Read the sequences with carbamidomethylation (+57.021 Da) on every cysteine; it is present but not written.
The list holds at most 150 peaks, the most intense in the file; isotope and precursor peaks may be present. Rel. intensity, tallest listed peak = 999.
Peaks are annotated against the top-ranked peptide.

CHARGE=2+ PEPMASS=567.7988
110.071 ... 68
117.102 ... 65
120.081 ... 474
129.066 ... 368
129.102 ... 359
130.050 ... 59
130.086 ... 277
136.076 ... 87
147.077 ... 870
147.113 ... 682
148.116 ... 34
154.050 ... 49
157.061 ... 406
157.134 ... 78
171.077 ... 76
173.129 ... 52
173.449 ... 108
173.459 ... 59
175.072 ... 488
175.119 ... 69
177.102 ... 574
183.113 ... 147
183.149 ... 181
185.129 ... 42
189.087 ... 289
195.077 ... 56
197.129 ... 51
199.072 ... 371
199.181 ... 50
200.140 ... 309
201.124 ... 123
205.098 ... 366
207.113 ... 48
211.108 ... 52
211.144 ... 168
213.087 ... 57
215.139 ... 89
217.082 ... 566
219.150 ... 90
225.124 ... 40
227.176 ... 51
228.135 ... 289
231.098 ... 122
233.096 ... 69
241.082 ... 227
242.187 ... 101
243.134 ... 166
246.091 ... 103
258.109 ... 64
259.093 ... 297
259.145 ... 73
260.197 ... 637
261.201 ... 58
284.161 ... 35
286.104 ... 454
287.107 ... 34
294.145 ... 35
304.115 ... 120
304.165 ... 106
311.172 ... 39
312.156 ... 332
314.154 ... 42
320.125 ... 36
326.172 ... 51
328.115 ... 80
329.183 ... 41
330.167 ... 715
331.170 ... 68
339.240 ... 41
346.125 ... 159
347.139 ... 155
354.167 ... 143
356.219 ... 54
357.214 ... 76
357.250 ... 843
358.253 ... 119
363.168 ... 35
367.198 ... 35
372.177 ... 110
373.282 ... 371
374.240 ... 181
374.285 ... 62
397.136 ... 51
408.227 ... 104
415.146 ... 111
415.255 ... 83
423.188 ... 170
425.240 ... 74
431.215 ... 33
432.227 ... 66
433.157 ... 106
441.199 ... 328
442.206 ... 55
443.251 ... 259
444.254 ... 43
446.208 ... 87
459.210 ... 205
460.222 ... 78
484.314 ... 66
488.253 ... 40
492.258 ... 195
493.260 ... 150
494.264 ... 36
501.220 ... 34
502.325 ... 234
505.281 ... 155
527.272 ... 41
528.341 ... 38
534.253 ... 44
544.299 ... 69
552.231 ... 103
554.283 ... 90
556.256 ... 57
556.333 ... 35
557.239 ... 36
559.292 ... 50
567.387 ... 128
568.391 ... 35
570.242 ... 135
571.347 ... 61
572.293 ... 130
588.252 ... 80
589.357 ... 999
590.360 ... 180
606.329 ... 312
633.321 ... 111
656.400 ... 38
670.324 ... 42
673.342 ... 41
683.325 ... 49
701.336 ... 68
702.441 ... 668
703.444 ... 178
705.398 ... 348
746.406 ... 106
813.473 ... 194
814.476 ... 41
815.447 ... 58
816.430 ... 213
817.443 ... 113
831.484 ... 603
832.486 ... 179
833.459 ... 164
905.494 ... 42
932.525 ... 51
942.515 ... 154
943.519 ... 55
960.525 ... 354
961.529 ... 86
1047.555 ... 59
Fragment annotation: 147.113 is y1; 260.197 is y2; 373.282 is y3; 502.325 is y4; 589.357 is y5; 702.441 is y6; 831.484 is y7; 960.525 is y8; 1047.555 is y9; 175.072 is b2; 304.115 is b3; 433.157 is b4; 129.102 is y1-H2O; 130.086 is y1-NH3; 242.187 is y2-H2O; 484.314 is y4-H2O; 571.347 is y5-H2O; 813.473 is y7-H2O; 942.515 is y8-H2O; 157.061 is b2-H2O; 286.104 is b3-H2O; 415.146 is b4-H2O; 147.077 is a2; 312.156 is int ELS-H2O; 328.115 is int SEE-H2O; 330.167 is int ELS; 346.125 is int SEE; 354.167 is int EEL-H2O; 356.219 is int ELL; 372.177 is int EEL; 443.251 is int LSEL; 459.210 is int SEEL; 148.116 is y1 isotope; 261.201 is y2 isotope; 287.107 is b3-H2O isotope; 331.170 is int ELS isotope; 374.285 is y3 isotope; 444.254 is int LSEL isotope; 590.360 is y5 isotope; 703.444 is y6 isotope; 814.476 is y7-H2O isotope; 832.486 is y7 isotope; 943.519 is y8-H2O isotope; 961.529 is y8 isotope
Peptide matches:
- SSEELSELLK (secure)
Molecular formula: C48H83N11O20; Calculated mass: 1133.5816 Da; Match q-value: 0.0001; Observed mass: 1133.583 Da; Stretches of unproven order: none

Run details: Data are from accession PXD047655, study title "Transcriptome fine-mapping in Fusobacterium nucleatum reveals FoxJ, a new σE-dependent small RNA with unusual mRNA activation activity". Sampled organism(s): Fusobacterium nucleatum subsp. nucleatum ATCC 23726. Protein digestion was performed with trypsin. Acquired on Orbitrap Fusion with HCD.